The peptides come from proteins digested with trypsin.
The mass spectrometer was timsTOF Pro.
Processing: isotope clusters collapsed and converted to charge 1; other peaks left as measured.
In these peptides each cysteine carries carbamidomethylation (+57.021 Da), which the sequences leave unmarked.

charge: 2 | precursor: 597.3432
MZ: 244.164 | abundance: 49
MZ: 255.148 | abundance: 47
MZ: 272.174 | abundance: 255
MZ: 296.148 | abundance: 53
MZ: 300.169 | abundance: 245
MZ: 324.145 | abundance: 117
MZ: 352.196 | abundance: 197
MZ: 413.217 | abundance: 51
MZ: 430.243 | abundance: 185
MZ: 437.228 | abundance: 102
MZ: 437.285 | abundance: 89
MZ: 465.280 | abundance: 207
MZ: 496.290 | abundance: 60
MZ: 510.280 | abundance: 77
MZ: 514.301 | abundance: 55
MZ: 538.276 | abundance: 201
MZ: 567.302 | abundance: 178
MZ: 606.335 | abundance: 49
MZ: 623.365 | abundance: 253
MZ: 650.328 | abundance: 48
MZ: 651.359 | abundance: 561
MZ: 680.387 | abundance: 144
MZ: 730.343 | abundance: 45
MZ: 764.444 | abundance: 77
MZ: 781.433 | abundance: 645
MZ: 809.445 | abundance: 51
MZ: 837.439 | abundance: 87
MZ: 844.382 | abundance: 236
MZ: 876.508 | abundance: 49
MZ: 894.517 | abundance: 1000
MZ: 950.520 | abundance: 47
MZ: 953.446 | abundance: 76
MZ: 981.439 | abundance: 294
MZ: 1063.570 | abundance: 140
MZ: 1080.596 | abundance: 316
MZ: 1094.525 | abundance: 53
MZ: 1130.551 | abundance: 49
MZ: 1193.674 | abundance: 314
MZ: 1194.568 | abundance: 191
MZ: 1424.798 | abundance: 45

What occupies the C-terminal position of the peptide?
K, lysine.

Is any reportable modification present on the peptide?
None to report.

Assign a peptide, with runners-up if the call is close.
LWLTLHWPK [0.99]

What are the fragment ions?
{"y2+": 244.164, "y3+": 430.243, "y4+": 567.302, "y5+": 680.387, "y6+": 781.433, "y7+": 894.517, "y8+": 1080.596, "b2+": 300.169, "b4+": 514.301, "b6+": 764.444, "b7+": 950.520, "y3-NH3+": 413.217, "y7-H2O+": 876.508, "y8-NH3+": 1063.570, "b4-H2O+": 496.290, "a2+": 272.174, "parent+": 1193.674, "int(HW-CO)": 296.148, "int(HW)": 324.145, "int(TLH)": 352.196, "int(LHW)": 437.228, "int(LTLH)": 465.280, "int(TLHW)": 538.276}